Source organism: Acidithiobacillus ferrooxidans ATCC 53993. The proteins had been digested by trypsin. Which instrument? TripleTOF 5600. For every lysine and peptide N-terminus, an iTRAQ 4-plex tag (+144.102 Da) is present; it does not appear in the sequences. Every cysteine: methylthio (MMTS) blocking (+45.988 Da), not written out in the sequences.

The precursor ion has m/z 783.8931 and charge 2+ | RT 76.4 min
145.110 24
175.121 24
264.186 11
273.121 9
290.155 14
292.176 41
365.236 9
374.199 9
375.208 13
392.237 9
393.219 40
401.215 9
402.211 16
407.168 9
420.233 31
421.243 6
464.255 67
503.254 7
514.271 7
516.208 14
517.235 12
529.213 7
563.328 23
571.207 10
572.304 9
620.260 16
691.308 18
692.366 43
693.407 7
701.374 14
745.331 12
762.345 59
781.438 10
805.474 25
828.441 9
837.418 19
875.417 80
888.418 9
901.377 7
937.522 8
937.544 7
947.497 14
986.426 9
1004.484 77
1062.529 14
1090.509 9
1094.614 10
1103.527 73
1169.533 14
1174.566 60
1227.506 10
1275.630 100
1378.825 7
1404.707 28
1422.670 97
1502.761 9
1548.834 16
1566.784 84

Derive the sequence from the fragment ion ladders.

The precursor ion at m/z 783.8931 carries charge 2+, so its neutral mass is 1565.772 Da.

y series from the C-terminal end, starting value H2O + H+ (19.018):
y1 175.121: +156.103 = R
y(n) 620.260: +445.139 = a gap of unknown composition
y(n) 691.308: +71.048 = A
y(n) 762.345: +71.037 = A
y(n) 875.417: +113.072 = L/I
y(n) 1103.527: +228.110 = a gap, perhaps D + L/I, or E + V, or M + P
y(n) 1174.566: +71.039 = A
y(n) 1275.630: +101.064 = T
Final y -> MH+: 291.15 = F with the terminal +144.10

The b ladder begins at 1.007 (a proton) and is read from the N-terminus:
b1 292.176: +291.169 = F with the terminal +144.10
b2 393.219: +101.043 = T
b3 464.255: +71.036 = A
b4 563.328: +99.073 = V
b5 692.366: +129.038 = E

Sequence with mass gaps: FTAVELAA[445.139]R. I and L are not distinguished.

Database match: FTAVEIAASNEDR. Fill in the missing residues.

Gap 445.139 -> SNED (445.144)
The whole peptide comes to 1565.781 Da, against 1565.772 measured.

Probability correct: 0.99
Interpreted peaks: 175.121 y(1)+, 620.260 y(5)+, 691.308 y(6)+, 762.345 y(7)+, 875.417 y(8)+, 1004.484 y(9)+, 1103.527 y(10)+, 1174.566 y(11)+, 1275.630 y(12)+, 292.176 b(1)+, 393.219 b(2)+, 464.255 b(3)+, 563.328 b(4)+, 692.366 b(5)+, 273.121 y(2)-NH3+, 516.208 y(4)-NH3+, 375.208 b(2)-H2O+, 264.186 a(1)+, 365.236 a(2)+, 1566.784 prec+, 145.110 cleaved tag